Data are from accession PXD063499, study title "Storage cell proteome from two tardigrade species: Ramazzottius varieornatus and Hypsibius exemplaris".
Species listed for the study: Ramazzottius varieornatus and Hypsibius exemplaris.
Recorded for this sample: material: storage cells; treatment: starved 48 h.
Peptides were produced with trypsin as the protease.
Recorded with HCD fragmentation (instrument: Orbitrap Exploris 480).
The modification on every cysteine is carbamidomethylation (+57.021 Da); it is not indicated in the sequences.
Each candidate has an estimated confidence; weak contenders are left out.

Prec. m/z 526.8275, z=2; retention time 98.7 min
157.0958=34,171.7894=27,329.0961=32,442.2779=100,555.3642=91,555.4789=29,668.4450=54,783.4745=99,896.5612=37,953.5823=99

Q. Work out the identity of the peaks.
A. 442.28 is y4, 555.36 is y5, 668.45 is y6, 783.47 is y7, 896.56 is y8, 953.58 is y9, 157.10 is b2

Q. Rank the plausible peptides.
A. VGLDLLGPIR
Estimated confidence: 0.99

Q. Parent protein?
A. RING-type E3 ubiquitin transferase (BV898_02206, A0A1W0X8L0, Hypsibius exemplaris), residues 367 to 376.